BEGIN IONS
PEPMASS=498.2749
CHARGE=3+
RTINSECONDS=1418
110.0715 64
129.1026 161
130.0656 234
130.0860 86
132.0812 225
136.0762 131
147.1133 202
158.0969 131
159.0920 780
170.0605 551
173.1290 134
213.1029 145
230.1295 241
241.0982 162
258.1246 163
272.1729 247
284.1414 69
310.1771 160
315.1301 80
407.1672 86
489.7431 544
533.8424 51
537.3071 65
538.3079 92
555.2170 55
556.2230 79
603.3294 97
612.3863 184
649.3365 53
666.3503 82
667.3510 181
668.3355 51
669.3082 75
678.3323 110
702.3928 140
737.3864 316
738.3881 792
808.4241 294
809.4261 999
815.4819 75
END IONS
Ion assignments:
* 110.0715 = imm(H)
* 272.1729 = y2
* 603.3294 = b5
* 678.3323 = y6
* 702.3928 = b6
* 815.4819 = b7
Rank 1: RLADFVLPGHDPR - fairly confident
PTMs: none
Theoretical neutral mass: 1491.7946 Da
Explained intensity: 9%
Bond coverage: 4 of 12
Protein: MBL fold metallo-hydrolase (GFC01_00360, A0A6N7ILA2)
Position in protein: 222-234
Stretches of unproven order: R1-F5, P8-D11, P12-R13
Probable co-eluting peptide: WAAENLYK, 2+, precursor 497.76. Ions: y1 147.1133, b2 258.1246, y2 310.1771, y4 537.3071, y5 666.3503, y6 737.3864, y7 808.4241

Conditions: Organism(s): Desulfofundulus sp. TPOSR. The sample: strain: TPOSR (DSM 110707); genome: GCF_011393055.1; material: cells; treatment: lactate (20 mM) as electron donor; time: mid-exponential phase. Proteolysis: trypsin. Mass spectrometer Orbitrap Exploris 480, fragmentation HCD.